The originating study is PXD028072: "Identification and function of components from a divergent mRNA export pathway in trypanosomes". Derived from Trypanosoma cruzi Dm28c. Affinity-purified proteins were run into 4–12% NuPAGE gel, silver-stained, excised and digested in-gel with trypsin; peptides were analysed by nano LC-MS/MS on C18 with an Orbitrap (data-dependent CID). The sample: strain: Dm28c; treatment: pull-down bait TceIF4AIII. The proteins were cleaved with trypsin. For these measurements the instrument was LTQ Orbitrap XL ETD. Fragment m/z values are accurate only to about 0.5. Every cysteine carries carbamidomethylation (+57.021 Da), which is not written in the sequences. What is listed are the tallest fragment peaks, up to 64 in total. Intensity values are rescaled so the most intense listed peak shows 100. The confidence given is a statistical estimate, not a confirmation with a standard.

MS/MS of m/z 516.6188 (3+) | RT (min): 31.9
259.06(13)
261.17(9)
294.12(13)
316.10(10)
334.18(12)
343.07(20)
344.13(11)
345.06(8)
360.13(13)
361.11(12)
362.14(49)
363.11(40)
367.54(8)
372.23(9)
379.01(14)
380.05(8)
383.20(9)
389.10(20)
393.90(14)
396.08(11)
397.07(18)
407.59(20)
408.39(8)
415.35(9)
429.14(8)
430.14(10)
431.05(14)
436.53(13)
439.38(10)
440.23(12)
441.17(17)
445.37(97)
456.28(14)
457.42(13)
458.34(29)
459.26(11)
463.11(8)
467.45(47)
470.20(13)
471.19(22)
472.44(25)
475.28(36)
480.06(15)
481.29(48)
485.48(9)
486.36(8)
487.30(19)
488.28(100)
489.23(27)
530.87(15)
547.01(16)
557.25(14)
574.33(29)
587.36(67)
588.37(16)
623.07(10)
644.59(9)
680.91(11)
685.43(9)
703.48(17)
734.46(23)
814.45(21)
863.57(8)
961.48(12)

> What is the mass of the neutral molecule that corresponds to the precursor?
Mass (neutral) 1546.835 Da, computed as (m/z − 1.00728) × 3.

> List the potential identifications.
1. VKEVTQEFVVQNK (prob. 99%)

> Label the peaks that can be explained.
261.17 -> y2, 372.23 -> y3-NH3, 389.10 -> y3, 456.28 -> b4, 481.29 -> b8^2, 488.28 -> y4, 489.23 -> y4 M+1, 530.87 -> b9^2, 547.01 -> y9^2, 557.25 -> b5, 587.36 -> y5, 588.37 -> y5 M+1, 644.59 -> b11^2, 685.43 -> b6, 734.46 -> y6, 814.45 -> b7, 863.57 -> y7, 961.48 -> b8

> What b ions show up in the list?
b4, b5, b6, b7, b8, b9 and b11.